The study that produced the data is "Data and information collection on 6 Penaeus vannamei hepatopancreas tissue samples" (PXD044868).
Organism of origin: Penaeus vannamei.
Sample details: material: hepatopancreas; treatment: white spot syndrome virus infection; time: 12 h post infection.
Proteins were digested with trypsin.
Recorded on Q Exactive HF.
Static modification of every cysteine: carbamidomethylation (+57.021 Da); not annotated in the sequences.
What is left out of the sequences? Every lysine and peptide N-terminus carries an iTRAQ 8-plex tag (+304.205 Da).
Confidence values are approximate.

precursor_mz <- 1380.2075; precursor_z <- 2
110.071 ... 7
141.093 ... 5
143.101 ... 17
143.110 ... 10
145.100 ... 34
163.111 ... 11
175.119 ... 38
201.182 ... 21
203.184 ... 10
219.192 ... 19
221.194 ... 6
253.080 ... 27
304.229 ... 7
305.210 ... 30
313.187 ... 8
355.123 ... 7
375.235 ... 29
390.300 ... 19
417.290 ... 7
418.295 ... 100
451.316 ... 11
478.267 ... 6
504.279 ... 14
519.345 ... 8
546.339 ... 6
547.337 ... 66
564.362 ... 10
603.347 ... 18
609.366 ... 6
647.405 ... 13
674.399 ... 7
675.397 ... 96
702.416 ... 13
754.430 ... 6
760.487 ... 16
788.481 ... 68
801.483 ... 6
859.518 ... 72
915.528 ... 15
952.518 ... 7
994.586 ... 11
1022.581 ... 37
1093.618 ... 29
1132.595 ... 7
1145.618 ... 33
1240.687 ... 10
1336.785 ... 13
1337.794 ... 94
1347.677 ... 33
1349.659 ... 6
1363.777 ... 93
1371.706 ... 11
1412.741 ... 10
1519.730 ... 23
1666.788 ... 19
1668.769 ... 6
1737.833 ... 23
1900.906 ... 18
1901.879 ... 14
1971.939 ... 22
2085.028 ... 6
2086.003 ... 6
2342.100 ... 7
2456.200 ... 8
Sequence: IEQIAYAFGDSDTENVVVESLR
Certainty: firm, 99%
Mass error: +1.3 ppm | Matched intensity: 63% | Bonds covered: 17 of 21 | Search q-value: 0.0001 | Order not fixed by the main ion series: G9-D10, S11-D12, T13-E14, S20-L21
Fragment ions:
110.071 ... 7 <unassigned>
141.093 ... 5 <unassigned>
143.101 ... 17 <unassigned>
143.110 ... 10 <unassigned>
145.100 ... 34 <unassigned>
163.111 ... 11 <unassigned>
175.119 ... 38 <y1+>
201.182 ... 21 <unassigned>
203.184 ... 10 <unassigned>
219.192 ... 19 <unassigned>
221.194 ... 6 <unassigned>
253.080 ... 27 <unassigned>
304.229 ... 7 <unassigned>
305.210 ... 30 <unassigned>
313.187 ... 8 <int. QIA>
355.123 ... 7 <unassigned>
375.235 ... 29 <y3+>
390.300 ... 19 <a1+>
417.290 ... 7 <unassigned>
418.295 ... 100 <b1+>
451.316 ... 11 <unassigned>
478.267 ... 6 <unassigned>
504.279 ... 14 <y4+>
519.345 ... 8 <a2+>
546.339 ... 6 <unassigned>
547.337 ... 66 <b2+>
564.362 ... 10 <unassigned>
603.347 ... 18 <y5+>
609.366 ... 6 <unassigned>
647.405 ... 13 <a3+>
674.399 ... 7 <unassigned>
675.397 ... 96 <b3+>
702.416 ... 13 <y6+>
754.430 ... 6 <unassigned>
760.487 ... 16 <a4+>
788.481 ... 68 <b4+>
801.483 ... 6 <y7+>
859.518 ... 72 <b5+>
915.528 ... 15 <y8+>
952.518 ... 7 <unassigned>
994.586 ... 11 <a6+>
1022.581 ... 37 <b6+>
1093.618 ... 29 <b7+>
1132.595 ... 7 <unassigned>
1145.618 ... 33 <y10+>
1240.687 ... 10 <b8+>
1336.785 ... 13 <unassigned>
1337.794 ... 94 <unassigned>
1347.677 ... 33 <y12+>
1349.659 ... 6 <unassigned>
1363.777 ... 93 <unassigned>
1371.706 ... 11 <prec-NH3++>
1412.741 ... 10 <b10+>
1519.730 ... 23 <y14+>
1666.788 ... 19 <y15+>
1668.769 ... 6 <unassigned>
1737.833 ... 23 <y16+>
1900.906 ... 18 <y17+>
1901.879 ... 14 <unassigned>
1971.939 ... 22 <y18+>
2085.028 ... 6 <y19+>
2086.003 ... 6 <unassigned>
2342.100 ... 7 <y21+>
2456.200 ... 8 <unassigned>